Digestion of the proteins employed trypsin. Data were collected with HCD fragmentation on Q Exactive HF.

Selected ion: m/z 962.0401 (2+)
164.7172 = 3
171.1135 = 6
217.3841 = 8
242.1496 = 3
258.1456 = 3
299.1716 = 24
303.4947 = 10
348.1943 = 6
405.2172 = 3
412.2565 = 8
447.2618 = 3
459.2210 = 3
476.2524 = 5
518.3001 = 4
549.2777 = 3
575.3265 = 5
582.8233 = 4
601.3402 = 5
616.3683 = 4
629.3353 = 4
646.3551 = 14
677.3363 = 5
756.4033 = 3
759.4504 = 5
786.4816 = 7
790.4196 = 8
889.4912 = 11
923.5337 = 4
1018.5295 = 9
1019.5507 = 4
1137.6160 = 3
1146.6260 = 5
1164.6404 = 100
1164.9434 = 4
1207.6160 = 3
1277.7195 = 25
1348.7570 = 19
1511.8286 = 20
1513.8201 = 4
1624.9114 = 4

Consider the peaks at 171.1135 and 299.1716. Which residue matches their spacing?
The spacing comes out at 128.0581. That corresponds to glutamine (Q), residue mass 128.0586.

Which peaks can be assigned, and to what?
616.37 → y5
786.48 → y7 +GI
923.53 → y8 +H
1164.64 → y11 +PGS
582.82 → y11++
1277.72 → y12 +L
1348.76 → y13 +A
1511.83 → y14 +Y
1624.91 → y15 +I
171.11 → b2 +VA
299.17 → b3 +Q
412.26 → b4 +I
575.33 → b5 +Y
646.36 → b6 +A
759.45 → b7 +L
1137.62 → b11
258.15 → y2-H2O
1146.63 → y11-H2O
629.34 → b6-NH3
242.15 → int(QI)
348.19 → int(IYA)
405.22 → int(QIY)
476.25 → int(AQIY)
549.28 → int(PGSHGI)

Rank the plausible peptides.
1. VAQIYALPGSHGIQLVEK (firm)

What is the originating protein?
Trifunctional purine biosynthetic protein adenosine-3 (Gart, P00967), residues 27 to 44 (not unique: other genes encoding it, 1).

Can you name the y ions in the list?
y5, y7, y8, y11, y12, y13, y14 and y15.

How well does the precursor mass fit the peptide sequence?
Against the calculated m/z of 962.0386, the error is +1.6 ppm.

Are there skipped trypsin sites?
None present.